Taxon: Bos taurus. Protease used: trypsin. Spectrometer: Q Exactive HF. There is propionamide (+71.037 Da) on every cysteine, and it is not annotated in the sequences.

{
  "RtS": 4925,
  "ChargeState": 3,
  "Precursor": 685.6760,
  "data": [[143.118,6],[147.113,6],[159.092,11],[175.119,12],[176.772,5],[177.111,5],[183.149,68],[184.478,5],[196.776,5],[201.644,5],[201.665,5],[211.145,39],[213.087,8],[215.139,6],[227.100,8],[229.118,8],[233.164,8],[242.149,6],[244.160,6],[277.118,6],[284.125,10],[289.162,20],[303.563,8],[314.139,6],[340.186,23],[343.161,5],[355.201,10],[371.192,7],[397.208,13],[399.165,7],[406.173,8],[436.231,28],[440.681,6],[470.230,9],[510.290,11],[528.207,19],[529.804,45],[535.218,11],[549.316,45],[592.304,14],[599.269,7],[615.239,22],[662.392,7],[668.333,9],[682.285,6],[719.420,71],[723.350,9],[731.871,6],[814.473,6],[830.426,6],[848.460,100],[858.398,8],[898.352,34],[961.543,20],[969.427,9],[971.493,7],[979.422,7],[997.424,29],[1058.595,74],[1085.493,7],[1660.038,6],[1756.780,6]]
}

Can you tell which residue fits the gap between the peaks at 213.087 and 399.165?
The peaks are 186.078 apart, matching tryptophan (W) with residue mass 186.079.

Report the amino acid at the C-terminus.
R, arginine.

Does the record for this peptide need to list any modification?
No modifications to list.

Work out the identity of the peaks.
imm W 159.092; y1 175.119; internal PI-CO 183.149; internal PI 211.145; b2 213.087; internal PE 227.100; internal PEG 284.125; y3 289.162; internal PIE 340.186; internal PIEG 397.208; b3 399.165; y4 436.231; internal PIEGI 510.290; b4 528.207; y10++ 529.804; y5 549.316; b5 615.239; y6 662.392; y7 719.420; y8 848.460; b8 898.352; y9 961.543; a9 969.427; b9-H2O 979.422; b9 997.424; y10 1058.595

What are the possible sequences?
PDWESPEGVPIEGIIFGGR, probability 99%

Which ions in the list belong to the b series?
b2, b3, b4, b5, b8 and b9.